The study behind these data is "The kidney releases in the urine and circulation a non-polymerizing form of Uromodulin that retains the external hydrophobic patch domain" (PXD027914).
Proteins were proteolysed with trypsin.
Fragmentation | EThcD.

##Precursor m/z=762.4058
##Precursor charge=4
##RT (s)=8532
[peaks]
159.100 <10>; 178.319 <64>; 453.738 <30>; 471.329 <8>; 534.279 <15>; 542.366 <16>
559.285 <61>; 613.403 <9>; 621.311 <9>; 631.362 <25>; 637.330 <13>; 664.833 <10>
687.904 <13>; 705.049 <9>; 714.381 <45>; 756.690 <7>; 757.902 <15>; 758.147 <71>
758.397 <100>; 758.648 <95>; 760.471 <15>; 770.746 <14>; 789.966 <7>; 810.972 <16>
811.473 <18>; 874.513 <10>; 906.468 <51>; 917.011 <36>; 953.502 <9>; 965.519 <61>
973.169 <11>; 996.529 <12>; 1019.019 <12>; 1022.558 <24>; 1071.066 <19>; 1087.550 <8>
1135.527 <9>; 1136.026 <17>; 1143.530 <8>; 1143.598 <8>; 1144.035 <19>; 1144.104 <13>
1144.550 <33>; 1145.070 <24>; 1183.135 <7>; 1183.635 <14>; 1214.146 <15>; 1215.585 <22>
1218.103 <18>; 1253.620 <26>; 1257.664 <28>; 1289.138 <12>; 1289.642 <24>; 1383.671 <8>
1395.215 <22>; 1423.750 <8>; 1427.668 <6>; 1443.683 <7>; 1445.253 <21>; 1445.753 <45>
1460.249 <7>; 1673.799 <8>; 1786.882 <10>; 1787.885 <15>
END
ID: LQLVAAFNHLHIFVDPNPNPATSFVER
ID confidence: 99%
Alternatives: none found
Modifications: none
Elemental formula: C141H212N38O38
Precursor error: +3.8 ppm
Intensity explained: 79%
Bonds covered: 19 of 26
Observed mass: 3045.594 Da
Residues whose order the peaks leave open: L3-V4, L10-H11, F13-V14, P20-T22, F24-E26
Labelled peaks: 159.10 = z1, 453.74 = y8++, 471.33 = c4, 534.28 = z4, 542.37 = c5, 559.29 = y10++, 613.40 = c6, 621.31 = z5, 631.36 = c11++, 637.33 = y5, 664.83 = y12++, 687.90 = c12++, 714.38 = b19+++, 757.90 = precursor-H2O++++, 758.15 = precursor-NH3++++, 758.40 = precursor-NH3++++ isotope, 758.65 = precursor-NH3++++ 2nd isotope, 760.47 = c7, 810.97 = c14++, 811.47 = c14++ isotope, 874.51 = c8, 906.47 = y8, 917.01 = c16++, 965.52 = b17++, 973.17 = z26+++, 1019.02 = z18++, 1022.56 = c18++, 1071.07 = b19++, 1087.55 = z19++, 1214.15 = c22++, 1215.59 = z11, 1218.10 = z21++, 1253.62 = z22++, 1257.66 = c23++, 1289.14 = z23++, 1289.64 = z23++ isotope, 1395.22 = z25++, 1427.67 = z13, 1443.68 = y13, 1445.25 = c26++, 1445.75 = c26++ isotope, 1673.80 = z15, 1786.88 = z16, 1787.89 = z16+H